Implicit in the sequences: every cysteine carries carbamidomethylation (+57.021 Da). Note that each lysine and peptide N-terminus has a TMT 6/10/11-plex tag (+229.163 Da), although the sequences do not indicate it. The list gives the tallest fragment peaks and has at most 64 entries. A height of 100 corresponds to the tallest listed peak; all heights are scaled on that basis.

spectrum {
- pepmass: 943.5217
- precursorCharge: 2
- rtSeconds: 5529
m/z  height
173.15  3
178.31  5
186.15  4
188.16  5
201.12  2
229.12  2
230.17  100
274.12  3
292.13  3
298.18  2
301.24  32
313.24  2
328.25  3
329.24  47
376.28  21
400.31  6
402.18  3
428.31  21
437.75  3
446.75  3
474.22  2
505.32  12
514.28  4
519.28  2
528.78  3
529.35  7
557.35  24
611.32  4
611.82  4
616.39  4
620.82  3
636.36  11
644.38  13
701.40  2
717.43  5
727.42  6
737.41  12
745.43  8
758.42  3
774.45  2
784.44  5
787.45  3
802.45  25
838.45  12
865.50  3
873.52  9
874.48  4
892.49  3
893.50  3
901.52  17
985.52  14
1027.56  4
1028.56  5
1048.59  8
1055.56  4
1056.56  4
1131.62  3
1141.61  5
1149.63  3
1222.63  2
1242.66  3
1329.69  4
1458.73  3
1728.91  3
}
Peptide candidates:
* VVESTGVFTTMEK: 99%
Theoretical neutral mass: 1885.0272 Da
Intensity explained: 81%
Bonds covered: 12 of 12
Cleavage: one end was not made by the enzyme
Residues whose order the peaks leave open: none
Marked peaks: {"VE-CO internal": 201.12, "VE internal": 229.12, "intact tag": 230.17, "a1": 301.24, "b1": 329.24, "y1": 376.28, "a2": 400.31, "b2": 428.31, "y2": 505.32, "a3": 529.35, "b3": 557.35, "a4": 616.39, "y3": 636.36, "b4": 644.38, "a5": 717.43, "b5-H2O": 727.42, "y4": 737.41, "b5": 745.43, "a6": 774.45, "b6-H2O": 784.44, "b6": 802.45, "y5": 838.45, "a7": 873.52, "b7": 901.52, "y6": 985.52, "b8": 1048.59, "b9-H2O": 1131.62, "y8": 1141.61, "b9": 1149.63, "y9": 1242.66, "y10": 1329.69, "y11": 1458.73}

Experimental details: Species of origin: Mus musculus. The sample: material: jejunal tissue. Proteolytic enzyme: trypsin. Acquisition details: instrument Orbitrap Fusion Lumos, fragmentation HCD.